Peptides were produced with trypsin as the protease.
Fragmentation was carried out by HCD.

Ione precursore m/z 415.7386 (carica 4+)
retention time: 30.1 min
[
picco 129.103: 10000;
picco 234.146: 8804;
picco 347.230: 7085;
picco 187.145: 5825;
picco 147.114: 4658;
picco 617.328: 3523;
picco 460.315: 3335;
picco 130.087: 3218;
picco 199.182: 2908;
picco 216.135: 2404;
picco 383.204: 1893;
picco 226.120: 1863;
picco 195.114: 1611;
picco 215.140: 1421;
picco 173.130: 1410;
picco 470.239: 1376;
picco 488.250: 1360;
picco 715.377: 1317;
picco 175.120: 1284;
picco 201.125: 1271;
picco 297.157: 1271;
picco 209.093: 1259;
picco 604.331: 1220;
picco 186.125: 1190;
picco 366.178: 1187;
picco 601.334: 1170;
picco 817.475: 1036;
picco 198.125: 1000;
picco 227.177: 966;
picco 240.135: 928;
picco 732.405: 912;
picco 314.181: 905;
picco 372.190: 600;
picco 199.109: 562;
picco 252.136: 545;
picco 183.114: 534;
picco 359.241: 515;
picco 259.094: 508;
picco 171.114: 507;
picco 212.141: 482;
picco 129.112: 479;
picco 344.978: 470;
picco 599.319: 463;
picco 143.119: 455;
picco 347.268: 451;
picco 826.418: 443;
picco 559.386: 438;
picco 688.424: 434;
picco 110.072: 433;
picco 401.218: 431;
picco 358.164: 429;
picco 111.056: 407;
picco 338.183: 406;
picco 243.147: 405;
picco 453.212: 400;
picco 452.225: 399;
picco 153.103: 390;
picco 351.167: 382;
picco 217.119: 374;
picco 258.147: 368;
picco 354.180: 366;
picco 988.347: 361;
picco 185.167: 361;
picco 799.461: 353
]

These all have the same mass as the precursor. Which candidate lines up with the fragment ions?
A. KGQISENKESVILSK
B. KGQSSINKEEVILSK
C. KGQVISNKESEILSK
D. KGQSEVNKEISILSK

Choice B, KGQSSINKEEVILSK.

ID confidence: confident, 99%
Labelled peaks: 147.114 (y1), 234.146 (y2), 347.230 (y3), 460.315 (y4), 559.386 (y5), 688.424 (y6), 817.475 (y7), 186.125 (b2), 314.181 (b3), 401.218 (b4), 488.250 (b5), 601.334 (b6), 715.377 (b7), 129.103 (y1-H2O), 130.087 (y1-NH3), 216.135 (y2-H2O), 217.119 (y2-NH3), 799.461 (y7-H2O), 297.157 (b3-NH3), 383.204 (b4-H2O), 470.239 (b5-H2O), 173.130 (int. SI-CO), 183.114 (int. SI-H2O), 199.182 (int. IL-CO), 201.125 (int. SI), 227.177 (int. IL), 240.135 (int. KE-H2O), 243.147 (int. NK), 258.147 (int. KE), 259.094 (int. EE), 354.180 (int. NKE-H2O), 358.164 (int. EEV), 372.190 (int. NKE)